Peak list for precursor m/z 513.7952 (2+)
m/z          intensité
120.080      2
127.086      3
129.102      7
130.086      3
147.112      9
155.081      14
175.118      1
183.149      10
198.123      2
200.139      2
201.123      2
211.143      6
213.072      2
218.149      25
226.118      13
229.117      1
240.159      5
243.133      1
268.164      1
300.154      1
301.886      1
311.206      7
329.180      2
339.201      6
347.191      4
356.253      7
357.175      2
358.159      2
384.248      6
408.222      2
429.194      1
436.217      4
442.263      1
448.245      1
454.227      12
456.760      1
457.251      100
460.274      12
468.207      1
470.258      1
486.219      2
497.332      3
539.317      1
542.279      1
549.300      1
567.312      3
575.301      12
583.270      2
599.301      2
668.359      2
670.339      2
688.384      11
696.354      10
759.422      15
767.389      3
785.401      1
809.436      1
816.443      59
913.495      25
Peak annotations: 127.086 is PG-CO internal | 129.102 is y1-H2O | 130.086 is y1-NH3 | 147.112 is y1 | 155.081 is PG internal | 183.149 is a2 | 200.139 is y2-H2O | 201.123 is y2-NH3 | 211.143 is b2 | 218.149 is y2 | 226.118 is PGA internal | 229.117 is ID internal | 243.133 is LQ(+0.98) internal | 268.164 is b3 | 300.154 is AID internal | 311.206 is a4 | 329.180 is y3-H2O | 339.201 is b4 | 347.191 is y3 | 357.175 is GAID internal | 358.159 is DLQ(+0.98) internal | 429.194 is DLQ(+0.98)A internal | 442.263 is y4-H2O | 448.245 is y9-H2O++ | 454.227 is PGAID internal | 457.251 is y9++ | 460.274 is y4 | 539.317 is a6 | 549.300 is b6-H2O | 567.312 is b6 | 575.301 is y5 | 688.384 is y6 | 759.422 is y7 | 809.436 is b8 | 816.443 is y8 | 913.495 is y9
Likeliest peptide: IPGAIDLQ(+0.98)AK, 99%
Chemical formula: C46H79N11O15 | Monoisotopic mass: 1025.5757 Da | Error: +0.1 ppm | Intensity explained: 86% | Bonds covered: 9 of 9 | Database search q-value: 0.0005 | Protein: Hemicentin-1 (HMCN1, A0A2B4SKM3) | Position in protein: 716-725 | Precursor neutral mass: 1025.576 Da | Order not shown by the fragments: none

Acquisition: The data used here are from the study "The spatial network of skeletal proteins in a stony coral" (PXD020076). Sample species: Stylophora pistillata. Experimental condition: material: skeleton (cleaned skeletal powder); treatment: BS3 cross-linking; extract: EDTA-insoluble skeletal organic matrix. Peptides were generated by digestion with trypsin. The mass spectrometer used for acquisition was Q Exactive HF.